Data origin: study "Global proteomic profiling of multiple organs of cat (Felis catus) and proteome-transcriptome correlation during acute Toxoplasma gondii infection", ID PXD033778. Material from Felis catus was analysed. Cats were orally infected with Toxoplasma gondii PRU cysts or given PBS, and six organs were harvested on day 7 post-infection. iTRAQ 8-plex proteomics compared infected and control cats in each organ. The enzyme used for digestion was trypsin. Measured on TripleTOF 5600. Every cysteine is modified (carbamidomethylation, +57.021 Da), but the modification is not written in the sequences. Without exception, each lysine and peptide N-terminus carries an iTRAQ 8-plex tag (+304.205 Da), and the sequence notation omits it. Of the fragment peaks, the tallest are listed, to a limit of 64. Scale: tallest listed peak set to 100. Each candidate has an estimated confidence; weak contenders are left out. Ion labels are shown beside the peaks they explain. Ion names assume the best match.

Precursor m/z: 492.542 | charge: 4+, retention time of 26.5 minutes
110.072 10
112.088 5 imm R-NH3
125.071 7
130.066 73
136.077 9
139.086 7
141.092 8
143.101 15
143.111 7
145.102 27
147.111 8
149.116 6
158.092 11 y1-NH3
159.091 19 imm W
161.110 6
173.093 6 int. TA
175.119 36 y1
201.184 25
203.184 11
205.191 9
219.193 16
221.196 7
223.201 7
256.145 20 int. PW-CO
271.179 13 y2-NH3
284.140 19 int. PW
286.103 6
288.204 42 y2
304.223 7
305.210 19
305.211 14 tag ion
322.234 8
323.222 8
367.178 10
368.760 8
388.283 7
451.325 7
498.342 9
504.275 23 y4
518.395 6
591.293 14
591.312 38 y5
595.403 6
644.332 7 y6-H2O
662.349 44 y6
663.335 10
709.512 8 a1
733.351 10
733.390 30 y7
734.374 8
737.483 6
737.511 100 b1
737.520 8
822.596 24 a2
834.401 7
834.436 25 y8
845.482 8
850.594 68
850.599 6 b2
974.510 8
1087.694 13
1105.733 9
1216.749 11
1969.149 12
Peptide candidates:
- KIPWTAASSELR [0.99]
PTMs: only the fixed ones
Elemental formula: C75[13C]14H147N23[15N]2O24
Matched intensity: 47%
Cleavages seen: 9 of 11
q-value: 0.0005
Organism: Felis catus
Measured neutral mass: 1966.139 Da
Order not fixed by the main ion series: P3-W4, S9-E10